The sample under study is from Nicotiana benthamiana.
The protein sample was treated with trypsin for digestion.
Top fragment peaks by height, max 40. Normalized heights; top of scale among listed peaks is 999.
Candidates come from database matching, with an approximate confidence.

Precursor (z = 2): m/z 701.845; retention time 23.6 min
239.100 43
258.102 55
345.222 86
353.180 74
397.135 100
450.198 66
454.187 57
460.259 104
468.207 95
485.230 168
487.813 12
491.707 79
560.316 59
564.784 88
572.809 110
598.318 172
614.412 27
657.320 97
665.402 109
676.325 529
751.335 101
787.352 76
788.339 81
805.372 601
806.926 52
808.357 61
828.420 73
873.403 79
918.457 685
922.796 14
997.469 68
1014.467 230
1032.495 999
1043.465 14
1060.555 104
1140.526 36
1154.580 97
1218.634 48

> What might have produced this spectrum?
DAAINLETDDLGR, 99%

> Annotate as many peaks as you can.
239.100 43 ?
258.102 55 ?
345.222 86 y3
353.180 74 b4-H2O
397.135 100 ?
450.198 66 ?
454.187 57 ?
460.259 104 y4
468.207 95 b5-NH3
485.230 168 b5
487.813 12 ?
491.707 79 ?
560.316 59 ?
564.784 88 y10-NH3^2
572.809 110 ?
598.318 172 b6
614.412 27 ?
657.320 97 ?
665.402 109 ?
676.325 529 y6
751.335 101 ?
787.352 76 y7-H2O
788.339 81 y7-NH3
805.372 601 y7
806.926 52 ?
808.357 61 ?
828.420 73 b8
873.403 79 ?
918.457 685 y8
922.796 14 ?
997.469 68 ?
1014.467 230 y9-H2O
1032.495 999 y9
1043.465 14 ?
1060.555 104 ?
1140.526 36 ?
1154.580 97 ?
1218.634 48 ?